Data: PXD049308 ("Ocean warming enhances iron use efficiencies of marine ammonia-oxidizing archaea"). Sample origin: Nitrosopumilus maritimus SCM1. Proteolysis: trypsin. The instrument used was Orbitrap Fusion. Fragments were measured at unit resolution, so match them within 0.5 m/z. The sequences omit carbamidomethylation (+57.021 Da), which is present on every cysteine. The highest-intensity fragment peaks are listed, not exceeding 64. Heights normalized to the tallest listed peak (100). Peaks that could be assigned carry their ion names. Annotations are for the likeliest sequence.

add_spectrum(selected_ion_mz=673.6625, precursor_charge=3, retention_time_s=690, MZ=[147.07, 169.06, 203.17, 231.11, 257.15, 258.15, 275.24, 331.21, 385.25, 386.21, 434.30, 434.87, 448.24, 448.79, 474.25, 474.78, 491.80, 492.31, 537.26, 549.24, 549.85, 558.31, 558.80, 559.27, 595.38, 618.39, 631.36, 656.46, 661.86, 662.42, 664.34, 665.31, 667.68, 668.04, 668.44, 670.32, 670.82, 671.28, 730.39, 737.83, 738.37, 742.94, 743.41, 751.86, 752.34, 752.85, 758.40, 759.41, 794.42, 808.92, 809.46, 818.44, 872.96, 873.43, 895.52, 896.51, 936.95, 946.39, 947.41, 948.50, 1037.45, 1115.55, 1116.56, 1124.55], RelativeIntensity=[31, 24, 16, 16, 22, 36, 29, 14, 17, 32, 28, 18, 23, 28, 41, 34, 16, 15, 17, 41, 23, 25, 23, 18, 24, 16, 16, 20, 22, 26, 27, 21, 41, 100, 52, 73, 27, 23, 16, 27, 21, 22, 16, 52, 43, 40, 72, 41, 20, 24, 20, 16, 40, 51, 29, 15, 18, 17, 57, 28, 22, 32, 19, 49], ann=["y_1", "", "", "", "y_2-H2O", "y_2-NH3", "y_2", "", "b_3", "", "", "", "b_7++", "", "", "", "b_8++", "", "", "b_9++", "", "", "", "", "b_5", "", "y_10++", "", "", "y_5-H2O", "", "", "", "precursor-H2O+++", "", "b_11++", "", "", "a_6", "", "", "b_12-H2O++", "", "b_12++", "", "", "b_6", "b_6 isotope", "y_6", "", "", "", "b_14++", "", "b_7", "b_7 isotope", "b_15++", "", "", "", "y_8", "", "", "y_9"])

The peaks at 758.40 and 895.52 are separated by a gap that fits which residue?
Observed 137.12, residue mass 137.06, matched to histidine (H).

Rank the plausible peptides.
1. NNRPLYHSDQNYLEQK (99%)

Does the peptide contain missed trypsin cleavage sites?
The peptide contains none.

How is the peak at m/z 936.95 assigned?
The peak at m/z 936.95 belongs to b_15++, i.e. the first 15 residues (NNRPLYHSDQNYLEQ), charge 2+.